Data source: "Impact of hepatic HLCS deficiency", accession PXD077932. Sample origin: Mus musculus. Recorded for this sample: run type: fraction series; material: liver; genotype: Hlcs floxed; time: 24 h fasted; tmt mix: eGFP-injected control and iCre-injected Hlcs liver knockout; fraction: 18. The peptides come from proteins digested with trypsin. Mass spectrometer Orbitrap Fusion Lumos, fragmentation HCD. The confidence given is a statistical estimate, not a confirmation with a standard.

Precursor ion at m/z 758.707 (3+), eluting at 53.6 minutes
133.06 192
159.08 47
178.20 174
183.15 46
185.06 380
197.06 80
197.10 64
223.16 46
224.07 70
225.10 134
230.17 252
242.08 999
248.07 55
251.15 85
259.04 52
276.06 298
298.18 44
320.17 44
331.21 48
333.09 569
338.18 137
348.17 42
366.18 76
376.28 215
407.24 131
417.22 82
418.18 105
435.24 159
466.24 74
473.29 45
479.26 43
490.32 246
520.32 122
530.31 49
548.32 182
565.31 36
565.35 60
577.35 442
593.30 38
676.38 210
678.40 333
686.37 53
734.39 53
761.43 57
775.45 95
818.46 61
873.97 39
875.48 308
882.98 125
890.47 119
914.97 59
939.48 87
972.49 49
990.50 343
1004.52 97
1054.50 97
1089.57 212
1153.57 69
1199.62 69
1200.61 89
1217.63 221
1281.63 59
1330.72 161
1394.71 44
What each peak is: y1 +K[+229.1629] at 376.28, y2 +N at 490.32, y3 +S at 577.35, y4 +T at 678.40, y7 +GGM[+15.9949] at 939.48, y8 +D at 1054.50, y9 +V at 1153.57, y10 +Q at 1281.63, y11 +L at 1394.71, y15^2 at 914.97, b2 +DC[+57.0215] at 276.06, b3 +G at 333.09, y2-17 at 473.29, y5-64 at 761.43, y6-64 at 818.46, y7-64 at 875.48, y8-64 at 990.50, y9-64 at 1089.57, y10-64 at 1217.63, y11-64 at 1330.72, y15-64^2 at 882.98, a2 at 248.07, PLS internal at 298.18, LSH-18 internal at 320.17, LSH internal at 338.18, PLSH internal at 435.24, SHLQ internal at 466.24, PLSHL internal at 548.32, PLSHLQ internal at 676.38, tag ion at 230.17
What it could be:
* DC[+57.0215]GIPLSHLQVDGGM[+15.9949]TSNK[+229.1629]	secure, 99%
Modified residues: carbamidomethylation on C2, oxidation on M15 and a TMT 6/10/11-plex tag on K19
Formula: C91[13C]4H157N26[15N]O33S2
Calculated mass: 2273.0983 Da
Explained intensity: 57%
Cleavages seen: 12 of 18
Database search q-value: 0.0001
Protein: Glycerol kinase (Gk, Q64516)
Protein positions: 420-438
Observed mass: 2273.099 Da
Residues the ladder does not order: D1-C2, P5-H8, G13-M15